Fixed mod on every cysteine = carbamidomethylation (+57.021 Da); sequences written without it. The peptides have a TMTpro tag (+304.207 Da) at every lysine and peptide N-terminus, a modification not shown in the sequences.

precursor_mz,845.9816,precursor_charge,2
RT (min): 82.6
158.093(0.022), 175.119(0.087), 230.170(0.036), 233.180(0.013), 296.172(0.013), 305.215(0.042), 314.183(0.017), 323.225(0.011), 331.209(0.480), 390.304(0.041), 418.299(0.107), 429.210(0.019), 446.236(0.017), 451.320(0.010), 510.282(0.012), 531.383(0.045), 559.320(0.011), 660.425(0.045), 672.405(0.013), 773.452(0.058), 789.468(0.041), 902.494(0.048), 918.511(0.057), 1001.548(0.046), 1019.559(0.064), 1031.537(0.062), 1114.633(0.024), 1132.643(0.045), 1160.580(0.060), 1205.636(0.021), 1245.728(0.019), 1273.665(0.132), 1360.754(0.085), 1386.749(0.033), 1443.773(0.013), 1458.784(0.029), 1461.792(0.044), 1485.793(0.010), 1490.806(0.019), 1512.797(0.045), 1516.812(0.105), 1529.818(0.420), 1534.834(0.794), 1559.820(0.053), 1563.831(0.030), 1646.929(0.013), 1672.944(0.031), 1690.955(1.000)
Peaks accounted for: 175.119 (y1 +R); 331.209 (y3 +GV); 446.236 (y4 +D); 559.320 (y5 +I); 672.405 (y6 +L); 773.452 (y7 +T); 902.494 (y8 +E); 1031.537 (y9 +E); 1160.580 (y10 +E); 1273.665 (y11 +L); 418.299 (b1 +L); 531.383 (b2 +L); 660.425 (b3 +E); 789.468 (b4 +E); 918.511 (b5 +E); 1019.559 (b6 +T); 1132.643 (b7 +L); 1245.728 (b8 +I); 1360.754 (b9 +D); 158.093 (y1-17); 314.183 (y3-17); 429.210 (y4-17); 1001.548 (b6-18); 1114.633 (b7-18); 390.304 (a1); 1690.955 (p); 305.215 (whole tag)
Plausible peptides:
1) LLEEETLIDGVR 99%
Precursor error: +0.8 ppm
Bonds covered: 10 of 11
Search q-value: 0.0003

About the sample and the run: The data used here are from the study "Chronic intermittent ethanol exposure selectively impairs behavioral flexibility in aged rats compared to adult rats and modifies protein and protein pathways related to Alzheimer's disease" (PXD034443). Taxon: Rattus norvegicus. Conditions of this sample: material: hippocampus; time: young adult (8 weeks old at start); tmt mix: ethanol gavage and water gavage rats; fraction: 15. The proteins were cleaved with trypsin. Instrument: Q Exactive HF.